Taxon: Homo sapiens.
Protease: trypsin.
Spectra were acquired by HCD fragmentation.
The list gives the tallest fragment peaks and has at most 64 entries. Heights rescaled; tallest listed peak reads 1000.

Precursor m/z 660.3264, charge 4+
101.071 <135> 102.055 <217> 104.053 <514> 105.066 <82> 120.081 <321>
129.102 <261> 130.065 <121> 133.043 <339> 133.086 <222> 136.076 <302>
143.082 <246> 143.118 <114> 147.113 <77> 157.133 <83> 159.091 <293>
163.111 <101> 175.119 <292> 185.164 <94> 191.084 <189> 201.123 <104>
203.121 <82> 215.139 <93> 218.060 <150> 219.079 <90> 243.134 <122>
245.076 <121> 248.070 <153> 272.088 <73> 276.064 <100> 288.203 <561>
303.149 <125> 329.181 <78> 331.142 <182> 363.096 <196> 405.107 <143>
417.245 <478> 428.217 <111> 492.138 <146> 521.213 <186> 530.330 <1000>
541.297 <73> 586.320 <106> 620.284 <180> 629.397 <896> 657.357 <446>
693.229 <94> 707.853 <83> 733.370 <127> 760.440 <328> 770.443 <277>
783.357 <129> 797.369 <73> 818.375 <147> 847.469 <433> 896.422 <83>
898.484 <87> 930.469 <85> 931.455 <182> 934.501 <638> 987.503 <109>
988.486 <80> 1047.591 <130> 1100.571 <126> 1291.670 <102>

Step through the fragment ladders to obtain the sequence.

Neutral precursor mass: 2637.276 Da, from m/z 660.3264 at charge 4+.

The y ladder begins at 19.018 (water plus a proton) and is read from the C-terminus:
y1 175.119: +156.101 = R
y2 288.203: +113.084 = L/I
y3 417.245: +129.042 = E
y4 530.330: +113.085 = L/I
y5 629.397: +99.067 = V
y6 760.440: +131.043 = M
y7 847.469: +87.029 = S
y8 934.501: +87.032 = S
y9 1047.591: +113.090 = L/I
y11 1291.670: +244.079 = a gap that may be D + E, or M(+15.99) + P (this step gives no order)
Subtracting the last y ion from MH+: 1346.61 = a stretch that the mass alone does not identify

b series, reading in from the N-terminus, initial value a proton (1.007):
b? 586.320: +585.313 = a stretch that the mass alone does not identify
b? 657.357: +71.037 = A
b? 770.443: +113.086 = L/I
b? 930.469: +160.026 = C(+57.02)
b? 987.503: +57.034 = G
b? 1100.571: +113.068 = L/I

From b 1100.571, y 1291.670 and the neutral mass: 247.05 = a gap that may be C(+57.02) + S (this step gives no order)

The steps fix <gap 585.313>ALC[Carbamidomethyl]GL<gap 247.05><gap 244.079>LSSMVLELR, where a mass stands for residues that they leave open. Each L may be isoleucine.

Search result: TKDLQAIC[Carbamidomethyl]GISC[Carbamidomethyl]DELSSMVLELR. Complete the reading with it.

The gap of 585.313 is TKDLQ, calculated 585.312.
The gap of 247.05 is SC[Carbamidomethyl], calculated 247.063.
The gap of 244.079 is DE, calculated 244.070.
Its calculated mass is 2637.281 Da, and the precursor gives 2637.276.

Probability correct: 0.99
Peak annotations:
y(1) +R	175.119
y(2) +L	288.203
y(3) +E	417.245
y(4) +L	530.330
y(5) +V	629.397
y(6) +M	760.440
y(7) +S	847.469
y(8) +S	934.501
y(9) +L	1047.591
y(11) +DE	1291.670
b(5)	586.320
b(6) +A	657.357
b(6)^2	329.181
b(7) +I	770.443
b(8) +C[Carbamidomethyl]	930.469
b(9) +G	987.503
b(10) +I	1100.571
b(16)^2	896.422
internal SM-28	191.084
internal IS	201.123
internal EL-28	215.139
internal C[Carbamidomethyl]G	218.060
internal SM	219.079
internal EL	243.134
internal DE	245.076
internal SC[Carbamidomethyl]	248.070
internal C[Carbamidomethyl]D	276.064
internal IC[Carbamidomethyl]G	331.142
internal SC[Carbamidomethyl]D	363.096
internal C[Carbamidomethyl]DE	405.107
internal DLQA	428.217
internal SC[Carbamidomethyl]DE	492.138
immonium Q	101.071
immonium E	102.055
immonium M	104.053
immonium C(cam)	133.043